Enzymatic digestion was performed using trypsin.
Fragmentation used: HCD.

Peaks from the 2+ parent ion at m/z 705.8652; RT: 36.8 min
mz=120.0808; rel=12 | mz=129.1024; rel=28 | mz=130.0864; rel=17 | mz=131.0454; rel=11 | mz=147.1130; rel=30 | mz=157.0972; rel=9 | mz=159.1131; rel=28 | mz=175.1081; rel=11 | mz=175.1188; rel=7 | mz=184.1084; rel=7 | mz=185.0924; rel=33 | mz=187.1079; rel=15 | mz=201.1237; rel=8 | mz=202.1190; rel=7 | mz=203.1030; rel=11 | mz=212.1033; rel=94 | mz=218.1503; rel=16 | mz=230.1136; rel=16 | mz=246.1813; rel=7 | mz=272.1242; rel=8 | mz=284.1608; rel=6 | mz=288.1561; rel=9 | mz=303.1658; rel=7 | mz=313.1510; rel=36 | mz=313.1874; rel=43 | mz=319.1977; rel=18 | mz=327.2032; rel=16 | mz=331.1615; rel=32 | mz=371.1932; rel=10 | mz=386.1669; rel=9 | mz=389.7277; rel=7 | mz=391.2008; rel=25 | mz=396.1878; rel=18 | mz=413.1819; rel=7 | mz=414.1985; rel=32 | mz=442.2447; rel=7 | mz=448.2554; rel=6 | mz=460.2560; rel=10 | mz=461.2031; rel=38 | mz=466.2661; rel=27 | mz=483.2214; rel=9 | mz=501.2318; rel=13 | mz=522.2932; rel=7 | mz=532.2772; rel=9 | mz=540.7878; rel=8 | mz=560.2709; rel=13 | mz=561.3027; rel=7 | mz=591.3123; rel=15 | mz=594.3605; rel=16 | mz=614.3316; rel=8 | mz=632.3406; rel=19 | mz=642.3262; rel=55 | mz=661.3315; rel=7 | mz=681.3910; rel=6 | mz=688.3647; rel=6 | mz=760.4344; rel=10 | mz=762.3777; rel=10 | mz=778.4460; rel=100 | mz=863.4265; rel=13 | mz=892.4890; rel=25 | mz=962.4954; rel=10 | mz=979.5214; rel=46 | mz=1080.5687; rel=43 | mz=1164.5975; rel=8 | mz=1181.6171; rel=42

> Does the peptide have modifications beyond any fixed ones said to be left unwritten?
Yes, the peptide is modified: carbamylation on the N-terminus.

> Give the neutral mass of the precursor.
A neutral mass of 1409.716 Da follows from (m/z − 1.00728) × 2.

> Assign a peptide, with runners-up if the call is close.
(carb)-SVTTSNPSKFTAK, confident, 99%

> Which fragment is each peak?
778.4460 is y7+ | 212.1033 is b2-H2O+ | 979.5214 is y9+ | 1080.5687 is y10+ | 313.1874 is int(PSK) | 1181.6171 is y11+ | 313.1510 is b3-H2O+ | 185.0924 is int(PS) | 414.1985 is b4-H2O+ | 331.1615 is b3+ | 147.1130 is y1+ | 129.1024 is y1-H2O+ | 466.2661 is y4+ | 892.4890 is y8+ | 632.3406 is int(PSKFTA) | 319.1977 is y3+ | 130.0864 is y1-NH3+ | 230.1136 is b2+ | 594.3605 is y5+ | 218.1503 is y2+ | 591.3123 is y11++ | 501.2318 is b5-H2O+ | 120.0808 is F immonium | 131.0454 is b1+ | 203.1030 is int(TT) | 175.1081 is int(TT-CO) | 962.4954 is y9-NH3+ | 460.2560 is int(PSKF) | 760.4344 is y7-H2O+ | 157.0972 is int(PS-CO) | 386.1669 is int(SNPS) | 532.2772 is y10-NH3++ | 540.7878 is y10++ | 1164.5975 is y11-NH3+ | 201.1237 is y2-NH3+ | 389.7277 is y7++ | 303.1658 is a3+ | 202.1190 is a2+ | 561.3027 is int(PSKFT) | 681.3910 is y6+ | 448.2554 is y4-H2O+

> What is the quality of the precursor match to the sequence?
The theoretical value, m/z 705.8648, yields a relative error of +0.6 ppm.

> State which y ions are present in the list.
y1, y2, y3, y4, y5, y6, y7, y8, y9, y10 and y11.

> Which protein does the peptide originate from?
Cysteine and glycine-rich protein 3 (CSRP3, P50461), residues 101 to 113.

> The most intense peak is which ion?
The ion observed at m/z 778.4460 is y7+. It represents the last 7 residues (PSKFTAK), charge 1+.